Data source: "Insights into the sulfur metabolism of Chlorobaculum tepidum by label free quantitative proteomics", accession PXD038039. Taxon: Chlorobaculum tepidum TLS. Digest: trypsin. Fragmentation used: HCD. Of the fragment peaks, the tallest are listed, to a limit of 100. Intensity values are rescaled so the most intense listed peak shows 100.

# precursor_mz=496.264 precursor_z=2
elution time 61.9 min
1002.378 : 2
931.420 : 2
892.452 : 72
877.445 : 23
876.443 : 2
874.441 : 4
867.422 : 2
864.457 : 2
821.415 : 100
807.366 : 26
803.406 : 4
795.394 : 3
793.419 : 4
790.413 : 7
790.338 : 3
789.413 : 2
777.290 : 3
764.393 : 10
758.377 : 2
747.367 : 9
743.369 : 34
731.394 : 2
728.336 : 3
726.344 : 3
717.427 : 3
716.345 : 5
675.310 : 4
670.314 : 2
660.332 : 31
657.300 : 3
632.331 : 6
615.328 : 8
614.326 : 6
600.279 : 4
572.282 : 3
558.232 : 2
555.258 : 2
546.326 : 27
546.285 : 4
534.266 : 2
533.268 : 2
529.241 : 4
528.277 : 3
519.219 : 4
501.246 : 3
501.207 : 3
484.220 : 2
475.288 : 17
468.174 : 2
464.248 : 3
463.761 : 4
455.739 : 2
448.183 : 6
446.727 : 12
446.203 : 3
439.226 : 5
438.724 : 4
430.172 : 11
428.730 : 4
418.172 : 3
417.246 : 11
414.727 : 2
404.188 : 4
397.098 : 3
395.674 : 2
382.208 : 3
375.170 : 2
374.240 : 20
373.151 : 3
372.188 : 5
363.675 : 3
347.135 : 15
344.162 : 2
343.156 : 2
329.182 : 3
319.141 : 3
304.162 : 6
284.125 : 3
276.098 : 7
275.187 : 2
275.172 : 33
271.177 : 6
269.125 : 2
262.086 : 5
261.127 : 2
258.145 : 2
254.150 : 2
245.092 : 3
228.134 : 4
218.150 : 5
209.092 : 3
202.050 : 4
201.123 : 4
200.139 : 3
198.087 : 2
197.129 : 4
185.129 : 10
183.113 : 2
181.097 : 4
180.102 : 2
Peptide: VAGW(+31.99)ATVGAK (0.90)
Mods: dioxidation on W4
Chemical formula: C44H70N12O14
Intensity explained: 49%
Bonds covered: 8 of 9
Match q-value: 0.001
Taxon: Chlorobaculum tepidum
Order not fixed by the main ion series: A9-K10
Ion assignments: 218.150: y2 | 275.172: y3 | 374.240: y4 | 475.288: y5 | 546.326: y6 | 764.393: y7 | 821.415: y8 | 892.452: y9 | 446.727: y9(2+) | 228.134: b3 | 446.203: b4 | 201.123: y2-NH3 | 258.145: y3-NH3 | 747.367: y7-NH3 | 803.406: y8-H2O | 874.441: y9-H2O | 600.279: b6-H2O | 200.139: a3 | 276.098: GW(+31.99) internal | 329.182: ATVG internal | 347.135: AGW(+31.99) internal | 418.172: AGW(+31.99)A internal | 448.183: GW(+31.99)AT internal